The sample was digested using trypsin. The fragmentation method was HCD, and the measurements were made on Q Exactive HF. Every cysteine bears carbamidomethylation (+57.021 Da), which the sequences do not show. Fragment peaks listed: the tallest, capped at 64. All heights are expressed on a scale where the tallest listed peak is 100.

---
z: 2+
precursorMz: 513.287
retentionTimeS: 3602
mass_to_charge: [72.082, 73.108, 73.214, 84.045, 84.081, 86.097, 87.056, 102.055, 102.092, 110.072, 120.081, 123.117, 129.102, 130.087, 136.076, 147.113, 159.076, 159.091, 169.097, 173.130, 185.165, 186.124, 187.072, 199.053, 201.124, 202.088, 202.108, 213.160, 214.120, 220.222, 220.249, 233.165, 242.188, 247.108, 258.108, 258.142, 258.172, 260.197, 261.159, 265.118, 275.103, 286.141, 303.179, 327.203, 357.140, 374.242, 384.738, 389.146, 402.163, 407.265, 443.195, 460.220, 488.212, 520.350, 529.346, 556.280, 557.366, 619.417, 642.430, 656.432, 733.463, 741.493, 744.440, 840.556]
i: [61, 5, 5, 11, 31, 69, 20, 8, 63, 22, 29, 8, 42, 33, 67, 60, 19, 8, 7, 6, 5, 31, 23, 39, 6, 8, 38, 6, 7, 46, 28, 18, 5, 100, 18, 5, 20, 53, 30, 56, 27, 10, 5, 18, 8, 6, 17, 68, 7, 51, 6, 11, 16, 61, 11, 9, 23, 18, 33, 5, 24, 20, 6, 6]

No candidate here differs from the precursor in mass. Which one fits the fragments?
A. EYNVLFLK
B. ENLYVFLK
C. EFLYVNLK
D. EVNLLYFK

Selected: A, EYNVLFLK. Count the b and y ions that match: 6 for A, 3 for B, 3 for C and 1 for D.

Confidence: 0.99
Fragment annotation:
  72.082 immonium V
  84.045 immonium E-H2O
  84.081 immonium K-NH3
  86.097 immonium L/I
  87.056 immonium N
  102.055 a1
  120.081 immonium F
  129.102 y1-H2O
  130.087 y1-NH3
  136.076 immonium Y
  147.113 y1
  185.165 internal VL-CO
  186.124 internal NV-CO
  213.160 internal VL
  214.120 internal NV
  233.165 internal LF-CO
  242.188 y2-H2O
  260.197 y2
  261.159 internal LF
  265.118 a2
  275.103 b2-H2O
  327.203 internal NVL
  374.242 internal LFL
  389.146 b3-H2O
  407.265 y3
  488.212 b4-H2O
  520.350 y4
  619.417 y5
  733.463 y6
Another precursor seems to contribute: ADVVLLLGAR (2+, m/z 513.82): b2 187.072, b3 286.141, y3 303.179, y5 529.346, y6 642.430